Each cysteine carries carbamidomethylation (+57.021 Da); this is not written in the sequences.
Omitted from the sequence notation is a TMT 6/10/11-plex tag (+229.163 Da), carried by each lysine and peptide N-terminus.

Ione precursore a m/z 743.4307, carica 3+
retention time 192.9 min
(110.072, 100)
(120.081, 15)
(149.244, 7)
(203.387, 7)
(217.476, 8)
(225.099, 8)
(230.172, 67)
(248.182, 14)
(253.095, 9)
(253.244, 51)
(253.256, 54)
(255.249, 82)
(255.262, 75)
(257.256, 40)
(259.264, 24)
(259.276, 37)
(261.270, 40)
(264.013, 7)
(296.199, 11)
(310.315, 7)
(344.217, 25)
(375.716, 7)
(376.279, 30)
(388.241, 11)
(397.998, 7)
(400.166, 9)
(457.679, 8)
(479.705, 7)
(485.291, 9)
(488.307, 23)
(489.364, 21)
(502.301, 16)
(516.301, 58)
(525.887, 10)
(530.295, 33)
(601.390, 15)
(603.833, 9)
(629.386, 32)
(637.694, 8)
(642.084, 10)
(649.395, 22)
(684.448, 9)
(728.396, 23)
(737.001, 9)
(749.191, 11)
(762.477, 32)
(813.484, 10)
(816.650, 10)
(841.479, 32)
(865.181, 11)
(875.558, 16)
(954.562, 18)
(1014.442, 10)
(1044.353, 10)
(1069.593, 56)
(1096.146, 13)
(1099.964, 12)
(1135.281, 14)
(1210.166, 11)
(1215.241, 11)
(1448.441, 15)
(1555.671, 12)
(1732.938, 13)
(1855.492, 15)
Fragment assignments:
- 376.279: y1
- 489.364: y2
- 649.395: y3
- 762.477: y4
- 875.558: y5
- 344.217: b1
- 530.295: b2
- 728.396: b4
- 841.479: b5
- 954.562: b6
- 1069.593: b7
- 603.833: b8^2
- 502.301: a2
- 813.484: a5
- 400.166: int(DHF)
- 110.072: Imm-H
- 120.081: Imm-F
- 230.172: whole tag
Best candidate: NWPTIIDHFILCIK
How sure: firm, 99%
Calculated mass: 2227.2593 Da; Precursor mass error: +4.9 ppm; Matched intensity: 38%; Species: Mytilus galloprovincialis; Residues the ladder does not order: P3-T4

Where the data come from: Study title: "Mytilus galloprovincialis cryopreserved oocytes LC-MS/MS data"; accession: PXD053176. Source organism: Mytilus galloprovincialis. The sample: material: oocytes; multiplexed conditions: seawater control, DMSO 1.5 M, ethylene glycol 1.5 M, each cryoprotectant with flash freezing or monitored slow freezing; fraction: 8. Proteolytic enzyme: trypsin. The instrument in this experiment was LTQ Orbitrap Elite.